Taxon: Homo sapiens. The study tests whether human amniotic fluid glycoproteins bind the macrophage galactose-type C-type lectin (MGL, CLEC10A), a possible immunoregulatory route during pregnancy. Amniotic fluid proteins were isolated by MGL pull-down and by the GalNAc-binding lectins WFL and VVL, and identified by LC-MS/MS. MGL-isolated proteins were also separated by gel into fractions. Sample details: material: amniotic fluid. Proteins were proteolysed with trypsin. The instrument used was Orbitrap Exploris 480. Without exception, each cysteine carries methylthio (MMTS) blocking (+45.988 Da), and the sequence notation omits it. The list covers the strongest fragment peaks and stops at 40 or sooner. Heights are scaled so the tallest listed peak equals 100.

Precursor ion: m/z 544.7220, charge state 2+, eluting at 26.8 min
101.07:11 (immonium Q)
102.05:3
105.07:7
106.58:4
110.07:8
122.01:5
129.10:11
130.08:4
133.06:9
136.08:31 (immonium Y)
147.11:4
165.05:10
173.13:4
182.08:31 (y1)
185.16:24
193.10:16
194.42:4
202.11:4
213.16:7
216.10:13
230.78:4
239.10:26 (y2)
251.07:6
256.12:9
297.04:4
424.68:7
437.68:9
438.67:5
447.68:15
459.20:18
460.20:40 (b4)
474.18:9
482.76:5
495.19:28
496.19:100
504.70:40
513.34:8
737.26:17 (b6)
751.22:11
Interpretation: KEDSCQLGY
How sure: 0.98
Close rivals: none close
Calculated mass: 1087.4314 Da | Bond coverage: 4 of 8 | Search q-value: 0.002 | From protein: Protein AMBP (AMBP, P02760) | Protein positions: 227-235 | Measured neutral mass: 1087.429 Da | Peptide ends: one end was not made by the enzyme | Residues whose order the peaks leave open: K1-S4, C5-Q6